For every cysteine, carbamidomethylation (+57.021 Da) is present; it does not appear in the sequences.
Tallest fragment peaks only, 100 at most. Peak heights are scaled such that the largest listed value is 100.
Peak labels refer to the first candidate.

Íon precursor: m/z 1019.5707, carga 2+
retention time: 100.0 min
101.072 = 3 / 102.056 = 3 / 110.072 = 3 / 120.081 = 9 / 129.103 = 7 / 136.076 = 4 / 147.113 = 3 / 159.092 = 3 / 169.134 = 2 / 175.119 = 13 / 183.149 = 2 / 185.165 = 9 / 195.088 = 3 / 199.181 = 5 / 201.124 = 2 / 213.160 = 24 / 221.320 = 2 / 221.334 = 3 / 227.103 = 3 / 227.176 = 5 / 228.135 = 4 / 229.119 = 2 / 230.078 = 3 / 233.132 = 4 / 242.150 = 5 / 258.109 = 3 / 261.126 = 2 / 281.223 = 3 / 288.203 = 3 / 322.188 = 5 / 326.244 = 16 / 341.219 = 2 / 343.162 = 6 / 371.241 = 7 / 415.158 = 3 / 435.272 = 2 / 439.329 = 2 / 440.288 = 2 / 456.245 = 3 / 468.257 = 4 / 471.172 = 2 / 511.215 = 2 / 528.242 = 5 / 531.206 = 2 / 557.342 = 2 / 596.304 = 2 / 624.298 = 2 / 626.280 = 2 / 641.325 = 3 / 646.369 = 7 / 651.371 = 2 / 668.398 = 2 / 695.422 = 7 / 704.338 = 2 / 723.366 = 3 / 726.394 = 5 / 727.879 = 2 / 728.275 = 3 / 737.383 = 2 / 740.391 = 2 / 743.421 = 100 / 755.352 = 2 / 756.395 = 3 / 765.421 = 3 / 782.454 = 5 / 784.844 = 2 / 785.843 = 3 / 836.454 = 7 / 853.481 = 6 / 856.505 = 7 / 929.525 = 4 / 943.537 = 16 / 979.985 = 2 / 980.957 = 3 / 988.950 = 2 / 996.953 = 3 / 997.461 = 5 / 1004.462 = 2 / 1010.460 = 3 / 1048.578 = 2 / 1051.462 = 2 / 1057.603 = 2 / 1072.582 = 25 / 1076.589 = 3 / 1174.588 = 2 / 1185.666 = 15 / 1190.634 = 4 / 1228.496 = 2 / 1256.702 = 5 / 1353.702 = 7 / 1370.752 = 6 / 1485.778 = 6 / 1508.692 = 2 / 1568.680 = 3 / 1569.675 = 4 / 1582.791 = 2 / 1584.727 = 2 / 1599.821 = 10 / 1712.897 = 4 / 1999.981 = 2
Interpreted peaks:
102.056	imm. E
120.081	imm. F
175.119	y1+
185.165	a2+
199.181	internal LI-CO
201.124	internal SL
213.160	b2+
227.176	internal LI
228.135	internal LN
230.078	internal ND
322.188	y2+
326.244	b3+
341.219	internal ILN
343.162	internal LND
415.158	internal NDNA
435.272	y3+
439.329	b4+
456.245	internal ILND
646.369	y5+
651.371	b6-NH3+
668.398	b6+
726.394	y6-NH3+
743.421	y6+
765.421	b7-NH3+
836.454	b8-NH3+
853.481	b8+
856.505	y7+
943.537	y8+
1072.582	y9+
1185.666	y10+
1256.702	y11+
1370.752	y12+
1485.778	y13+
1582.791	y14-NH3+
1599.821	y14+
1712.897	y15+
Putative IDs:
* VLILNDNAIESLPPNIFR 0.99
PTMs: none; Molecular formula: C93H152N24O27; Monoisotopic mass: 2037.1259 Da; Protein match: SLIT and NTRK-like protein 6 (SLITRK6, Q9H5Y7); Taxon: Homo sapiens; Residues the ladder does not order: V1-L2, P14-N15

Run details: The biological source of the sample is Homo sapiens. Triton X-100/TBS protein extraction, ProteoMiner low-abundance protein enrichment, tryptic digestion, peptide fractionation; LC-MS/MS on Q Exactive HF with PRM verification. The protein sample was treated with trypsin for digestion. Fragmentation by HCD.